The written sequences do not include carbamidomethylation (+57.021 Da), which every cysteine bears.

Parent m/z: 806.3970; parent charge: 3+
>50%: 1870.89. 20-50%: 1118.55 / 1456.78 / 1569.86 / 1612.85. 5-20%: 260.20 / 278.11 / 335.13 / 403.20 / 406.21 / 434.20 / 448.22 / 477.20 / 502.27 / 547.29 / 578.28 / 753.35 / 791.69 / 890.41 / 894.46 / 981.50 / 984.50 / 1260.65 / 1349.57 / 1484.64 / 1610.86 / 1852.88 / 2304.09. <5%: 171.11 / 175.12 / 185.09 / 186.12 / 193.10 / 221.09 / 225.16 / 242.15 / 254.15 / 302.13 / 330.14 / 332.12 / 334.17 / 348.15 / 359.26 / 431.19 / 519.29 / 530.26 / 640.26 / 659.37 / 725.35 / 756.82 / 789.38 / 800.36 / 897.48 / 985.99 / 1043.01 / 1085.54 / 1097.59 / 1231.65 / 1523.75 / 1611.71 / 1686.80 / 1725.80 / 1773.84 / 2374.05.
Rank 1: IGYNVPSYEYLHSSGNNYVLK [confident, 99%]
Mods: none | Elemental formula: C111H161N27O34 | Explained intensity: 56% | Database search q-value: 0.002 | Source protein: Dolichyl-diphosphooligosaccharide--protein glycosyltransferase subunit 1 (NEMVEDRAFT_v1g241029, A7RVR9) | Neutral mass: 2416.169 Da | Termini: one end was not made by the enzyme | Stretches of unproven order: Y8-Y10, S14-Y18, L20-K21
Assignments: b2 171.11, internal PS 185.09, internal GY-CO 193.10, internal GY 221.09, y2 260.20, internal YN 278.11, internal PSY-H2O 330.14, b3 334.17, internal GYN 335.13, internal PSY 348.15, y3 359.26, b4-NH3 431.19, internal GYNV 434.20, b4 448.22, internal PSYE 477.20, a5 519.29, b5-NH3 530.26, b5 547.29, internal PSYEY 640.26, b13-H2O++ 753.35, y8 894.46, y9 981.50, y10 1118.55, y11 1231.65, y14 1686.80, y15 1773.84, y16-H2O 1852.88, y16 1870.89, y20 2304.09

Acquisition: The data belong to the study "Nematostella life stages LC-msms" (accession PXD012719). Derived from Nematostella vectensis. Enzymatic digestion was performed using trypsin. The spectra were recorded on Q Exactive. Multiply charged fragments may be listed at their singly charged m/z, since the data were charge-deconvoluted.